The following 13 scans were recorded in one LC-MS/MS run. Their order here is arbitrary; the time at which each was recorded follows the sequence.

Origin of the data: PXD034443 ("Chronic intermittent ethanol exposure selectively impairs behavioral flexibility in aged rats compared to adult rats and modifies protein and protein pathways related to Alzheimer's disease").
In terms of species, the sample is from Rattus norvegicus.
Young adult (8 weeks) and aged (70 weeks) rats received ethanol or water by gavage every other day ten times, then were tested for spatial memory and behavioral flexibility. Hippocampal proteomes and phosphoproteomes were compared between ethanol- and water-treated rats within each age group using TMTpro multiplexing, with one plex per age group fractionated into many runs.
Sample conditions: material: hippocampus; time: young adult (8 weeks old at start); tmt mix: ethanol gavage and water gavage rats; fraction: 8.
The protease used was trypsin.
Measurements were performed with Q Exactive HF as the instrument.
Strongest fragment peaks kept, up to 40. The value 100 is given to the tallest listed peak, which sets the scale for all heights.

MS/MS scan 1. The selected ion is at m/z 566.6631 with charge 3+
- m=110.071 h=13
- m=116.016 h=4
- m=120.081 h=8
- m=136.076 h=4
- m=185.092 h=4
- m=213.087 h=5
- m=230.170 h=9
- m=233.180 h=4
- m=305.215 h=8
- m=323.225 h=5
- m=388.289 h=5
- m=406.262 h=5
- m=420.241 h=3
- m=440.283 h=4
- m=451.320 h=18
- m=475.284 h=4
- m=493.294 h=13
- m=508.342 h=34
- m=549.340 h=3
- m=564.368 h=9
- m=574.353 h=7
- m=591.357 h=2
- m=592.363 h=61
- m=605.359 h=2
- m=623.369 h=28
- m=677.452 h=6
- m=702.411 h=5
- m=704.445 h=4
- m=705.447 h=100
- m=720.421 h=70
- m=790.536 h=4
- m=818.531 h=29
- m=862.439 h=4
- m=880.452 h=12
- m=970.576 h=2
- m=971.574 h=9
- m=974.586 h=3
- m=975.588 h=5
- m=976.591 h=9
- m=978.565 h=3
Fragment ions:
705.447 → b4
720.421 → y4
592.363 → b3
508.342 → y2
818.531 → b5
623.369 → y3
451.320 → y1
493.294 → b2
880.452 → y5
564.368 → a3
305.215 → tag ion
574.353 → b3-H2O
677.452 → a4
406.262 → b1
702.411 → y4-H2O
213.087 → int PD
862.439 → y5-H2O
185.092 → int PD-CO
790.536 → a5
475.284 → b2-H2O
978.565 → b6
605.359 → y3-H2O
Rank 1: (+304.21)-TSVLIC(+57.02)PDGK(+304.21) - 99%
Elution time: 72.2 minutes

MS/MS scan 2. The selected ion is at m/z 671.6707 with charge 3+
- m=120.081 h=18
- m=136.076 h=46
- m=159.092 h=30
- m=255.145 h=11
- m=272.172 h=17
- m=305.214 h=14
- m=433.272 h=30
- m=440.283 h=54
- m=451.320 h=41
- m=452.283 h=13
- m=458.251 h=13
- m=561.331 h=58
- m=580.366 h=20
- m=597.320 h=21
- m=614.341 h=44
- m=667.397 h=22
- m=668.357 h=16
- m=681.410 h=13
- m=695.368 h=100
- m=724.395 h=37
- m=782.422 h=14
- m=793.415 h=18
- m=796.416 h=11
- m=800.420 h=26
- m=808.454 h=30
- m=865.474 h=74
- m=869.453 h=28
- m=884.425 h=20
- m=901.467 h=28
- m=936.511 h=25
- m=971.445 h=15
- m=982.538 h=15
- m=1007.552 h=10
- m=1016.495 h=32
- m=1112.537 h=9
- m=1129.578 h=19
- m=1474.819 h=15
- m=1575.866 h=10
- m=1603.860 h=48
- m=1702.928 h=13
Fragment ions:
561.331 → b2
136.076 → Y immonium
614.341 → y5
724.395 → b3
1016.495 → y8
433.272 → b1
159.092 → W immonium
901.467 → y7
800.420 → y6
597.320 → y5-NH3
884.425 → b4
1129.578 → y9
272.172 → y2
305.214 → tag ion
458.251 → y3
255.145 → y2-NH3
1112.537 → b6
Rank 1: (+304.21)-QQYC(+57.02)LDTWGVWPR - 99%
Elution time: 94.1 minutes

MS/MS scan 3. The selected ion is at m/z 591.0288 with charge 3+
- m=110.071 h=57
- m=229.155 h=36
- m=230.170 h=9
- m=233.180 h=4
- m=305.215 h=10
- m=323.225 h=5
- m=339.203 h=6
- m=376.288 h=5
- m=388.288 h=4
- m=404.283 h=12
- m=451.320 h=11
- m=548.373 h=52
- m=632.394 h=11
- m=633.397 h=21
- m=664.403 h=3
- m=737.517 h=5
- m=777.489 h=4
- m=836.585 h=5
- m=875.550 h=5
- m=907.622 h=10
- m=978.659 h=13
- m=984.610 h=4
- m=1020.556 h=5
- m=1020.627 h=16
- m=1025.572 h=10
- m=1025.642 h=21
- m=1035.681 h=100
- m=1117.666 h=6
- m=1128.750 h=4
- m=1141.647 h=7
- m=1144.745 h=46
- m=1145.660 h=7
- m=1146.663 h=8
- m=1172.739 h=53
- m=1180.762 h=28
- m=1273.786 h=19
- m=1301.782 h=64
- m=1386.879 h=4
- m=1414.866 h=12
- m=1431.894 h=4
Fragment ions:
1035.681 → b5
1301.782 → b7
110.071 → H immonium
1172.739 → b6
1144.745 → a6
229.155 → y2
1273.786 → a7
978.659 → b4
1414.866 → b8
907.622 → b3
305.215 → tag ion
339.203 → y3-H2O
836.585 → b2
737.517 → b1
1386.879 → a8
Rank 1: (+304.21)-K(+304.21)VAAGHELQPL - 99%
Elution time: 56.7 minutes

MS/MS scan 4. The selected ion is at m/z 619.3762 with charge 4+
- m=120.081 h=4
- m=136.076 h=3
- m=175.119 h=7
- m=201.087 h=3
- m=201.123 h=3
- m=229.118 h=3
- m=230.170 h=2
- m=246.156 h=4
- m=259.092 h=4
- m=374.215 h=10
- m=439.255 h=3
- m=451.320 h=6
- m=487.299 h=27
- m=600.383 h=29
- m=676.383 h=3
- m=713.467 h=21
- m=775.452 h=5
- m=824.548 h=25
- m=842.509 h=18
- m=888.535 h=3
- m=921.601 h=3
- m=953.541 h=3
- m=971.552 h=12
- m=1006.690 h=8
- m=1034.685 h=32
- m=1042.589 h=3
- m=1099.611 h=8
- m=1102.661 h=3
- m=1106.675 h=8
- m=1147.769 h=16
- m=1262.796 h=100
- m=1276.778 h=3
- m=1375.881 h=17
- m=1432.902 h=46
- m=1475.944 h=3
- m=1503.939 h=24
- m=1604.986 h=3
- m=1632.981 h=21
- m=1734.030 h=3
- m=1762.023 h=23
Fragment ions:
1262.796 → b6
1432.902 → b8
1034.685 → b4
600.383 → y5
487.299 → y4
824.548 → b2
1503.939 → b9
1762.023 → b11
713.467 → y6
1632.981 → b10
842.509 → y7
1375.881 → b7
1147.769 → b5
971.552 → y8
374.215 → y3
1006.690 → a4
1099.611 → y10
175.119 → y1
259.092 → int EE
246.156 → y2
1042.589 → y9
439.255 → int PILD
1475.944 → a9
229.118 → int LD
921.601 → b3
201.087 → int AE
1604.986 → a10
201.123 → int LD-CO
1734.030 → a11
953.541 → y8-H2O
Rank 1: (+304.21)-SK(+304.21)PILDLGAEELILQAR - 99%
Elution time: 97.2 minutes

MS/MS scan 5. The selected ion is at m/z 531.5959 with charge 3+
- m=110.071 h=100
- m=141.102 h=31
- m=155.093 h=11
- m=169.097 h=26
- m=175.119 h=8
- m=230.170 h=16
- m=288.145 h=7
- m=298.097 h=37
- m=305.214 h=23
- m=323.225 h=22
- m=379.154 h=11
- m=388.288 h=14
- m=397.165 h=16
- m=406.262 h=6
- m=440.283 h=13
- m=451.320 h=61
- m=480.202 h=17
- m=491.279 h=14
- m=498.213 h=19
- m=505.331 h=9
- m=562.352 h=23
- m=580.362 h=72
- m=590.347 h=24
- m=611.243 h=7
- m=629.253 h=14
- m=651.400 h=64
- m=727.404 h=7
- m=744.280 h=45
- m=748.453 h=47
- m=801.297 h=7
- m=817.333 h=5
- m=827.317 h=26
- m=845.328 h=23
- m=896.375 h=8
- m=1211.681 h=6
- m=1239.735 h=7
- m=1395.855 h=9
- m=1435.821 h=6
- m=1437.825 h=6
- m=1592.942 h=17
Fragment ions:
110.071 → H immonium
580.362 → y2
651.400 → y3
451.320 → y1
748.453 → y4
744.280 → b6
298.097 → b2
141.102 → int PA-CO
827.317 → b7-H2O
169.097 → int PA
845.328 → b7
562.352 → y2-H2O
305.214 → tag ion
498.213 → b4
480.202 → b4-H2O
397.165 → b3
629.253 → b5
379.154 → b3-H2O
611.243 → b5-H2O
817.333 → a7
Rank 1: HC(+57.02)VTMDTPAEK(+304.21) - 99%
Elution time: 33.7 minutes

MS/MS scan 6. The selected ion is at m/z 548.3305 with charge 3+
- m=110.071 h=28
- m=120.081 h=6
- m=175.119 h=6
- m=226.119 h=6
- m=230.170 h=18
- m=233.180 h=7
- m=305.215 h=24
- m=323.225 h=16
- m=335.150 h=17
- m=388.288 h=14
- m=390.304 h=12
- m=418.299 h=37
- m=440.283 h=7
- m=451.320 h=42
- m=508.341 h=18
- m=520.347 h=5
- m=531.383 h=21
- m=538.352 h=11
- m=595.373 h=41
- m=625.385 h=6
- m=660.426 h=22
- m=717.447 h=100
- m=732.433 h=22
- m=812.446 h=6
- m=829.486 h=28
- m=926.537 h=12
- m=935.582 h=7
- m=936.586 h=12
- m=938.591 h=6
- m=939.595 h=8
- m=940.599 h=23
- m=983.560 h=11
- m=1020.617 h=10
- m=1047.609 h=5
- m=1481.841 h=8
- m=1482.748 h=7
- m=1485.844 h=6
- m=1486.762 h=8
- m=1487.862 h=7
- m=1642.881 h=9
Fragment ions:
717.447 → b4
451.320 → y1
595.373 → y3
418.299 → b1
110.071 → H immonium
829.486 → y5
305.215 → tag ion
732.433 → y4
660.426 → b3
531.383 → b2
508.341 → y2
926.537 → y6
390.304 → a1
983.560 → y7
Rank 1: (+304.21)-LLEGPPHSGK(+304.21) - 99%
Elution time: 52.5 minutes

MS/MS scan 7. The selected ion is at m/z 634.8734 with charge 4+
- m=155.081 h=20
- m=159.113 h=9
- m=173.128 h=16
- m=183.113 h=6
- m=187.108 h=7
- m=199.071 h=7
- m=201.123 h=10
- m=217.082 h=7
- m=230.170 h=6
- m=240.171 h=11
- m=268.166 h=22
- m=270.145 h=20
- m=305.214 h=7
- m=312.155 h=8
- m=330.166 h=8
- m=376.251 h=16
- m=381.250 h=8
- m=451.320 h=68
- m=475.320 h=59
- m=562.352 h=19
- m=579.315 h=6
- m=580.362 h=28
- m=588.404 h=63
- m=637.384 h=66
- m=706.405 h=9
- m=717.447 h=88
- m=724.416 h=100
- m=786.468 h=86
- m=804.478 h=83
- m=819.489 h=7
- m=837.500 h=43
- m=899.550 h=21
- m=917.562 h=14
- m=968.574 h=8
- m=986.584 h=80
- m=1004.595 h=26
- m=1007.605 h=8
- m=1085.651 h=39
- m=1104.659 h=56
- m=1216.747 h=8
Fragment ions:
724.416 → y4
717.447 → b4
786.468 → b5-H2O
804.478 → b5
986.584 → b7-H2O
451.320 → y1
637.384 → y3
588.404 → b3
475.320 → b2
1104.659 → y8
837.500 → y5
1085.651 → b8-H2O
580.362 → y2
1004.595 → b7
268.166 → int PGI
899.550 → b6-H2O
155.081 → int PG
562.352 → y2-H2O
376.251 → b1
173.128 → int SI-CO
917.562 → b6
201.123 → int SI
706.405 → y4-H2O
159.113 → int SV-CO
330.166 → int LES
381.250 → int PGIL
1007.605 → y7
1216.747 → b9
312.155 → int LES-H2O
305.214 → tag ion
199.071 → int ES-H2O
217.082 → int ES
187.108 → int SV
819.489 → y5-H2O
183.113 → int SI-H2O
Rank 1: (+304.21)-AVLESISVIDTPGILSGEK(+304.21) - 99%
Elution time: 105.0 minutes

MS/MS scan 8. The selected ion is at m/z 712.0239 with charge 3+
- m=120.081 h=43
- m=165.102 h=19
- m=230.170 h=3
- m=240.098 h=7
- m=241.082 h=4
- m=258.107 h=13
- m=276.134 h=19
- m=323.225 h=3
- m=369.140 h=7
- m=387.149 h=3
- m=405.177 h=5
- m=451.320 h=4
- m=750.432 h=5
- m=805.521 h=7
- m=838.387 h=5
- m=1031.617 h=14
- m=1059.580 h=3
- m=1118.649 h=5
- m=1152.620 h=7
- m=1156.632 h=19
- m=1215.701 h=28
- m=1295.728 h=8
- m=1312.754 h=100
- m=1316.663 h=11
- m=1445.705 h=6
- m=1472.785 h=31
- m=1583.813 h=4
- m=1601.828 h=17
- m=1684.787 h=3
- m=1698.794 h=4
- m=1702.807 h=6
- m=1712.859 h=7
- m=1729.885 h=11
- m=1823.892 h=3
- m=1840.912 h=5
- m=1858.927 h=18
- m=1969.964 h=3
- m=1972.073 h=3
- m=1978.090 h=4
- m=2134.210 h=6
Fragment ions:
1312.754 → y9
120.081 → F immonium
1472.785 → y10
1215.701 → y8
276.134 → b2
1858.927 → y13
1601.828 → y11
1031.617 → y6
258.107 → int QE
1729.885 → y12
1295.728 → y9-NH3
1712.859 → y12-NH3
805.521 → y4
240.098 → int QE-H2O
369.140 → int EQE-H2O
405.177 → b3
1118.649 → y7
1840.912 → y13-H2O
451.320 → y1
1583.813 → y11-H2O
387.149 → int EQE
1969.964 → y14-NH3
Rank 1: FQEQEC(+57.02)PPSPEPTRK(+304.21) - 99%
Elution time: 36.9 minutes

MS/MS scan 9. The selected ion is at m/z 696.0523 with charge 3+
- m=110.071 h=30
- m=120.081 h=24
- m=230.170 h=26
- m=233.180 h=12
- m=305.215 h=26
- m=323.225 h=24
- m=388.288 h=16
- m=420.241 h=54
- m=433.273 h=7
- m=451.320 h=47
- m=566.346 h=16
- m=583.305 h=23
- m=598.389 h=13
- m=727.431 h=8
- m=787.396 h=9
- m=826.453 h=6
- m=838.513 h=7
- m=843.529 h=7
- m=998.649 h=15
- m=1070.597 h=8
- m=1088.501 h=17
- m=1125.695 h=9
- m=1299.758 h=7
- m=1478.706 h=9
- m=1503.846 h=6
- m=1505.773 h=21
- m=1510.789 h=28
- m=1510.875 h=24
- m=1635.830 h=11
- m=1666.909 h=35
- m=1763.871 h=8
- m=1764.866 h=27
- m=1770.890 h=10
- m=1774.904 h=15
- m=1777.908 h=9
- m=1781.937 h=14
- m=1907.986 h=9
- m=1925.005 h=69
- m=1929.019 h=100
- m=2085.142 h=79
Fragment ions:
420.241 → b1
451.320 → y1
1666.909 → y8
305.215 → tag ion
120.081 → F immonium
583.305 → b2
1088.501 → b6
566.346 → y2
998.649 → y3
1635.830 → b8
787.396 → b4
1299.758 → y5
1503.846 → y7
Rank 1: (+304.21)-N(+0.98)YGFWDK(+304.21)DK(+304.21) - 99%
Elution time: 75.3 minutes

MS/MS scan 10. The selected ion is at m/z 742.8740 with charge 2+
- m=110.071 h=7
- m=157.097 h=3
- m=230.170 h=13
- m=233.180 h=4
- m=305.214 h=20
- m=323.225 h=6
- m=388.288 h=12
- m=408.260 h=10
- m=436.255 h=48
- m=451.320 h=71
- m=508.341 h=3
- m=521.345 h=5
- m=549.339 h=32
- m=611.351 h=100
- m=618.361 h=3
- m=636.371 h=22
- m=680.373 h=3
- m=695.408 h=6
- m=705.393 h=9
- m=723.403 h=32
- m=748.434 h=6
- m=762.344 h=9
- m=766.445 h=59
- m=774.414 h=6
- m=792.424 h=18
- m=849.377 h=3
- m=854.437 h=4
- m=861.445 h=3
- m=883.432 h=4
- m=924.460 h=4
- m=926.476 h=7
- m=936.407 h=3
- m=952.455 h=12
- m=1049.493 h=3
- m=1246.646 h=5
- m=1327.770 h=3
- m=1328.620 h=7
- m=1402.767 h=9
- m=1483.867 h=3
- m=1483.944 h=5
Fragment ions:
451.320 → y1
436.255 → b1
723.403 → b4
549.339 → b2
636.371 → b3
305.214 → tag ion
408.260 → a1
705.393 → b4-H2O
762.344 → y3
695.408 → a4
521.345 → a2
883.432 → b5
936.407 → y5
618.361 → b3-H2O
1049.493 → y6
849.377 → y4
Rank 1: (+304.21)-MLSSC(+57.02)C(+47.98)K(+304.21) - 90%
Elution time: 68.4 minutes

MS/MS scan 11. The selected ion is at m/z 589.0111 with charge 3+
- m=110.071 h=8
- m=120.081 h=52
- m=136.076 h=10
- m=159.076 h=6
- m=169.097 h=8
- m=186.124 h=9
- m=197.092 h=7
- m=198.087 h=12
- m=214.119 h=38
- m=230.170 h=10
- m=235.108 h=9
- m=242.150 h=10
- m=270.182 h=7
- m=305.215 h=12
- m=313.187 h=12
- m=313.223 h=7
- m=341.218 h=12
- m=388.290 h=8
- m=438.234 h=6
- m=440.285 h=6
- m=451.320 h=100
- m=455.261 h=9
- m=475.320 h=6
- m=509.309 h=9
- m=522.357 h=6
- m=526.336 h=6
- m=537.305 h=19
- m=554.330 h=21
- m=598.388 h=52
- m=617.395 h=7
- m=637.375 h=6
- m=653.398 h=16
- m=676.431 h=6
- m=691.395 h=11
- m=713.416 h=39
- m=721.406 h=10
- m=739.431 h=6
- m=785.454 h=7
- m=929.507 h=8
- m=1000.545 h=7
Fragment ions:
451.320 → y1
120.081 → F immonium
598.388 → y2
713.416 → y3
214.119 → b2
554.330 → b6
537.305 → b6-NH3
653.398 → b7
313.187 → b3
341.218 → int VAGL
305.215 → tag ion
242.150 → int AGL
186.124 → a2
197.092 → b2-NH3
270.182 → int GLV
159.076 → int SA
526.336 → a6
Rank 1: VNVAGLVLAGSADFK(+304.21) - 99%
Elution time: 97.5 minutes

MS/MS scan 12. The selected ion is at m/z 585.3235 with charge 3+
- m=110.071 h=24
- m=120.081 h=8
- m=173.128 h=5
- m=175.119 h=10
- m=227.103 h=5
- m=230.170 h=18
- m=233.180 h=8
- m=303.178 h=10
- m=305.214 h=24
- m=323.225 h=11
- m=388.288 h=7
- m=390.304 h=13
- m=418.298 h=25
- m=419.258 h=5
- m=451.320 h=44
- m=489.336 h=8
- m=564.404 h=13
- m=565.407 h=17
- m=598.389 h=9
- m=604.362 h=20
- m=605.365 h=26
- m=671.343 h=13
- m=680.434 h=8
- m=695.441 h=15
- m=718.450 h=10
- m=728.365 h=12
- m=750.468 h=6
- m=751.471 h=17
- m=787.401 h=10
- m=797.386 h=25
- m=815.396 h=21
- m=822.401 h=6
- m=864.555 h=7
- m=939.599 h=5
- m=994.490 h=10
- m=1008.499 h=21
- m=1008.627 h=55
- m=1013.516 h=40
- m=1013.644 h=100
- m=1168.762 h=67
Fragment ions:
451.320 → y1
797.386 → b5-H2O
305.214 → tag ion
110.071 → H immonium
815.396 → b5
695.441 → y3
671.343 → b3
728.365 → b4
787.401 → a5
598.389 → y2
120.081 → F immonium
419.258 → b1
Rank 1: (+304.21)-NHN(+0.98)GSMLPFK(+304.21) - 98%
Elution time: 64.5 minutes

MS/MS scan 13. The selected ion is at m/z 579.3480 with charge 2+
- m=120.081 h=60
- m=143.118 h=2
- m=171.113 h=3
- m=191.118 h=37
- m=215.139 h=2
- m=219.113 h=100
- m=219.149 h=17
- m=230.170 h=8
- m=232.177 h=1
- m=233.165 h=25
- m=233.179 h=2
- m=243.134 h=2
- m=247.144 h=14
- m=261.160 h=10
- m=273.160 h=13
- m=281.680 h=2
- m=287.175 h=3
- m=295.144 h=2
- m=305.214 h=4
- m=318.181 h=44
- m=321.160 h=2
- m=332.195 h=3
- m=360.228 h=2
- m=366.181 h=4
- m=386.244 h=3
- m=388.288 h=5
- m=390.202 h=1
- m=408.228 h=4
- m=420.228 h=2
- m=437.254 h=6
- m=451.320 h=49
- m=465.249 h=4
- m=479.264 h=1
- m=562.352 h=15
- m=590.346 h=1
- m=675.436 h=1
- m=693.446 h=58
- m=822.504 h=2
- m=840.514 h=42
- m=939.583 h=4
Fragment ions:
219.113 → b2
120.081 → F immonium
693.446 → y3
451.320 → y1
318.181 → b3
840.514 → y4
191.118 → a2
233.165 → int FI-CO
219.149 → int VF-CO
562.352 → y2-H2O
247.144 → int VF
261.160 → int FI
437.254 → a4
305.214 → tag ion
465.249 → b4
939.583 → y5
171.113 → int AV
143.118 → int AV-CO
215.139 → int IE-CO
822.504 → y4-H2O
243.134 → int IE
360.228 → int VFI
390.202 → int FIE
675.436 → y3-H2O
Rank 1: FAVFIEK(+304.21) - 90%
Elution time: 79.0 minutes